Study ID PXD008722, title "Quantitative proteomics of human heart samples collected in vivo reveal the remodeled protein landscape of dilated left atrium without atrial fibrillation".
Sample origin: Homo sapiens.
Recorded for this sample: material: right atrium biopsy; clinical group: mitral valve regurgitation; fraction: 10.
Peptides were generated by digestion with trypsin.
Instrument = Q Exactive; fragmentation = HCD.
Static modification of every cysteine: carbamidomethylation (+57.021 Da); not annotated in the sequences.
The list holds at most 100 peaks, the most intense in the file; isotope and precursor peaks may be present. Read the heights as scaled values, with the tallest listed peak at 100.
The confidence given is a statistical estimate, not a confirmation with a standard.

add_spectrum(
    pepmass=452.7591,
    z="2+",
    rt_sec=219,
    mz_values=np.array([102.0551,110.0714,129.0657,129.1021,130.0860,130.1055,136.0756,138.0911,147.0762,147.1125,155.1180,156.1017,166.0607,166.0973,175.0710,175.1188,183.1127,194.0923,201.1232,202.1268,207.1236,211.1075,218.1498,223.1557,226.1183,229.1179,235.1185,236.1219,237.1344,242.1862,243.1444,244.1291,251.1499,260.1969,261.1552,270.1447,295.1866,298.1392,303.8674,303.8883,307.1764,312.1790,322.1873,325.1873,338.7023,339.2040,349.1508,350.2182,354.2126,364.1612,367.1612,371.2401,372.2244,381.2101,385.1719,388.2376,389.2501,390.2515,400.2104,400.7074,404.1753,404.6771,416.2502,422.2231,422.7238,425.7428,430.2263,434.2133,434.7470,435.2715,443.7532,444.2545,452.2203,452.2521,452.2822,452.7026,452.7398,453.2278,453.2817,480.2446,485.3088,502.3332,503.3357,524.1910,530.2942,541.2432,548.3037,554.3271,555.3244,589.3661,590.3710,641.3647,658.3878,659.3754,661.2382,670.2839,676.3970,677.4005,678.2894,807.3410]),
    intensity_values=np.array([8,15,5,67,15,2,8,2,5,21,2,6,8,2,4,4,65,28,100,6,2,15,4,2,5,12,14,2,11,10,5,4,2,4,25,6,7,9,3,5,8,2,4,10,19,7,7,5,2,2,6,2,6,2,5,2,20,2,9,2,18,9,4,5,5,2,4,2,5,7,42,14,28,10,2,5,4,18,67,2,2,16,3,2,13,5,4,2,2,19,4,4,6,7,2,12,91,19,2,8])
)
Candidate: EVSSLKNK, very high
Calculated mass: 903.5025 Da
Error: +1.2 ppm
Bonds covered: 7 of 7
Precursor neutral mass: 903.504 Da
Annotation:
m/z 147.1125: y1
m/z 261.1552: y2
m/z 389.2501: y3
m/z 502.3332: y4
m/z 589.3661: y5
m/z 295.1866: y5^2
m/z 676.3970: y6
m/z 338.7023: y6^2
m/z 388.2376: y7^2
m/z 229.1179: b2
m/z 129.1021: y1-H2O
m/z 130.0860: y1-NH3
m/z 243.1444: y2-H2O
m/z 244.1291: y2-NH3
m/z 371.2401: y3-H2O
m/z 372.2244: y3-NH3
m/z 485.3088: y4-NH3
m/z 658.3878: y6-H2O
m/z 659.3754: y6-NH3
m/z 211.1075: b2-H2O
m/z 298.1392: b3-H2O
m/z 385.1719: b4-H2O
m/z 102.0551: a1
m/z 201.1232: a2
m/z 443.7532: prec-H2O^2
m/z 147.0762: int(SS-CO)
m/z 175.0710: int(SS)
m/z 242.1862: int(LK)
m/z 416.2502: int(SSLK)
m/z 130.1055: y1-H2O 13C
m/z 202.1268: a2 13C
m/z 339.2040: y6^2 13C
m/z 390.2515: y3 13C
m/z 444.2545: prec-H2O^2 13C
m/z 503.3357: y4 13C
m/z 590.3710: y5 13C
m/z 677.4005: y6 13C